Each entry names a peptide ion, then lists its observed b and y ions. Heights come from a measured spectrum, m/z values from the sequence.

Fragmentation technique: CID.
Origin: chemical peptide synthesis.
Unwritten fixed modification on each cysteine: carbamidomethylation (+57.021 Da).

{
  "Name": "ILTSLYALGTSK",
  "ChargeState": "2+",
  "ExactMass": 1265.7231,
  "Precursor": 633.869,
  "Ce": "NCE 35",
  "msms": [[227.175, 16.0, "b2"], [234.145, 4.0, "y2"], [328.223, 8.0, "b3"], [335.193, 18.0, "y3"], [392.214, 36.0, "y4"], [415.255, 7.0, "b4"], [505.298, 20.0, "y5"], [520.785, 15.0, "y10(2+)"], [528.339, 32.0, "b5"], [576.335, 40.0, "y6"], [577.327, 16.0, "y11(2+)"], [691.403, 10.0, "b6"], [739.398, 100.0, "y7"], [762.440, 11.0, "b7"], [852.483, 18.0, "y8"], [875.524, 19.0, "b8"], [932.545, 15.0, "b9"], [939.515, 25.0, "y9"], [1033.593, 3.0, "b10"], [1040.562, 98.0, "y10"], [1120.625, 1.0, "b11"], [1153.646, 4.0, "y11"]]
}

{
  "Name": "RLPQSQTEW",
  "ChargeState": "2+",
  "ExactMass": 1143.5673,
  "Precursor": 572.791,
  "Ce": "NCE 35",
  "msms": [[205.097, 33.0, "y1"], [270.192, 15.0, "b2"], [291.672, 2.0, "b5(2+)"], [334.140, 4.0, "y2"], [355.701, 1.0, "b6(2+)"], [367.245, 1.0, "b3"], [406.225, 3.0, "b7(2+)"], [435.187, 16.0, "y3"], [470.746, 33.0, "b8(2+)"], [495.304, 16.0, "b4"], [563.246, 83.0, "y4"], [582.336, 3.0, "b5"], [650.278, 10.0, "y5"], [710.394, 28.0, "b6"], [811.442, 13.0, "b7"], [875.389, 18.0, "y7"], [940.485, 100.0, "b8"]]
}

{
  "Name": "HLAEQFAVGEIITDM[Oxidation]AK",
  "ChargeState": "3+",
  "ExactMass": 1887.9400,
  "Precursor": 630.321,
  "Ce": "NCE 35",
  "msms": [[218.150, 1.8, "y2"], [347.676, 1.8, "y6(2+)"], [363.682, 7.3, "b6(2+)"], [365.185, 9.1, "y3"], [399.201, 20.0, "b7(2+)"], [404.218, 5.5, "y7(2+)"], [448.735, 23.6, "b8(2+)"], [468.739, 3.6, "y8(2+)"], [477.246, 14.6, "b9(2+)"], [480.212, 65.5, "y4"], [497.250, 10.9, "y9(2+)"], [541.767, 34.5, "b10(2+)"], [546.784, 10.9, "y10(2+)"], [579.289, 7.3, "b5"], [581.260, 74.6, "y5"], [582.302, 25.5, "y11(2+)"], [598.309, 76.4, "b11(2+)"], [654.851, 58.2, "b12(2+)"], [655.837, 18.2, "y12(2+)"], [694.344, 100.0, "y6"], [705.375, 85.4, "b13(2+)"], [719.866, 3.6, "y13(2+)"], [726.357, 10.9, "b6"], [762.888, 7.3, "b14(2+)"], [797.394, 30.9, "b7"], [807.428, 20.0, "y7"], [819.906, 1.8, "y15(2+)"], [836.406, 18.2, "b15(2+)"], [871.925, 41.8, "b16(2+)"], [896.462, 34.5, "b8"], [936.471, 7.3, "y8"], [953.484, 5.5, "b9"], [993.492, 27.3, "y9"], [1082.526, 32.7, "b10"], [1092.561, 5.5, "y10"], [1195.611, 7.3, "b11"]]
}

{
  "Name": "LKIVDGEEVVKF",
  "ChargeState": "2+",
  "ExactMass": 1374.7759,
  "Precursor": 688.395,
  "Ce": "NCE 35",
  "msms": [[242.186, 13.0, "b2"], [294.181, 19.0, "y2"], [355.270, 15.0, "b3"], [393.250, 7.0, "y3"], [442.740, 2.0, "b8(2+)"], [454.339, 14.0, "b4"], [461.729, 1.0, "y8(2+)"], [492.318, 6.0, "y4"], [511.264, 2.0, "y9(2+)"], [541.808, 9.0, "b10(2+)"], [567.806, 2.0, "y10(2+)"], [569.366, 49.0, "b5"], [605.856, 28.0, "b11(2+)"], [621.361, 11.0, "y5"], [626.387, 3.0, "b6"], [631.853, 12.0, "y11(2+)"], [750.403, 4.0, "y6"], [755.430, 10.0, "b7"], [807.425, 68.0, "y7"], [884.472, 11.0, "b8"], [922.452, 40.0, "y8"], [983.541, 27.0, "b9"], [1021.520, 53.0, "y9"], [1082.609, 100.0, "b10"], [1134.604, 70.0, "y10"], [1210.704, 4.0, "b11"]]
}

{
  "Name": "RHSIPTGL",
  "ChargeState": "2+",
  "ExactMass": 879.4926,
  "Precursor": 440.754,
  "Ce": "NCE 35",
  "msms": [[189.123, 5.0, "y2"], [290.171, 3.0, "y3"], [294.167, 9.0, "b2"], [296.172, 3.0, "b5(2+)"], [346.696, 13.0, "b6(2+)"], [375.206, 18.0, "b7(2+)"], [381.199, 4.0, "b3"], [387.224, 89.0, "y4"], [494.283, 100.0, "b4"], [500.308, 5.0, "y5"], [587.340, 1.0, "y6"], [591.336, 2.0, "b5"], [692.384, 12.0, "b6"], [749.405, 6.0, "b7"]]
}

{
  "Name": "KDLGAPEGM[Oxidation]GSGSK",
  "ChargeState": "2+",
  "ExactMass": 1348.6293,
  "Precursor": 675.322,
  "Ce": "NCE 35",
  "msms": [[244.129, 11.1, "b2"], [291.166, 1.2, "y3"], [357.213, 8.6, "b3"], [378.198, 2.5, "y4"], [384.698, 1.2, "b8(2+)"], [414.235, 3.7, "b4"], [433.190, 6.2, "y9(2+)"], [435.220, 7.4, "y5"], [458.216, 1.2, "b9(2+)"], [468.708, 7.4, "y10(2+)"], [485.272, 37.0, "b5"], [486.726, 11.1, "b10(2+)"], [497.219, 2.5, "y11(2+)"], [530.242, 8.6, "b11(2+)"], [553.761, 3.7, "y12(2+)"], [558.753, 2.5, "b12(2+)"], [582.325, 6.2, "b6"], [602.269, 4.9, "b13(2+)"], [611.274, 9.9, "y13(2+)"], [639.277, 24.7, "y7"], [711.367, 9.9, "b7"], [768.389, 3.7, "b8"], [865.372, 100.0, "y9"], [915.424, 2.5, "b9"], [936.409, 11.1, "y10"], [972.445, 2.5, "b10"], [993.431, 22.2, "y11"], [1059.478, 3.7, "b11"], [1106.515, 22.2, "y12"], [1116.499, 2.5, "b12"], [1203.531, 7.4, "b13"], [1221.542, 22.2, "y13"]]
}

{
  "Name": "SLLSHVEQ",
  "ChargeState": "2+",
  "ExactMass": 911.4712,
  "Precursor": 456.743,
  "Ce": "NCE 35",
  "msms": [[147.076, 23.0, "y1"], [201.123, 42.0, "b2"], [269.653, 6.0, "b5(2+)"], [276.119, 6.0, "y2"], [300.143, 2.0, "y5(2+)"], [314.207, 10.0, "b3"], [356.685, 22.0, "y6(2+)"], [375.187, 6.0, "y3"], [383.708, 6.0, "b7(2+)"], [401.239, 3.0, "b4"], [413.227, 10.0, "y7(2+)"], [512.246, 4.0, "y4"], [538.298, 9.0, "b5"], [599.278, 30.0, "y5"], [637.367, 13.0, "b6"], [712.362, 100.0, "y6"], [766.409, 69.0, "b7"]]
}

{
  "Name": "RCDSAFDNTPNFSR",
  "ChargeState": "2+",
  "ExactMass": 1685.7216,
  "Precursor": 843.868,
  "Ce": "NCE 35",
  "msms": [[317.139, 3.0, "b2"], [409.219, 3.0, "y3"], [426.669, 4.0, "b7(2+)"], [432.166, 28.0, "b3"], [483.690, 2.0, "b8(2+)"], [519.198, 3.0, "b4"], [523.262, 2.0, "y4"], [534.214, 4.0, "b9(2+)"], [549.254, 1.0, "y9(2+)"], [582.741, 7.0, "b10(2+)"], [584.773, 3.0, "y10(2+)"], [590.235, 5.0, "b5"], [620.315, 10.0, "y5"], [628.289, 1.0, "y11(2+)"], [639.762, 4.0, "b11(2+)"], [713.296, 2.0, "b12(2+)"], [721.363, 4.0, "y6"], [737.304, 8.0, "b6"], [756.812, 2.0, "b13(2+)"], [765.818, 2.0, "y13(2+)"], [835.406, 100.0, "y7"], [852.331, 39.0, "b7"], [950.433, 4.0, "y8"], [966.373, 4.0, "b8"], [1067.421, 8.0, "b9"], [1168.538, 3.0, "y10"], [1255.570, 29.0, "y11"], [1278.517, 3.0, "b11"], [1370.597, 1.0, "y12"], [1425.585, 1.0, "b12"], [1512.617, 5.0, "b13"], [1530.628, 4.0, "y13"]]
}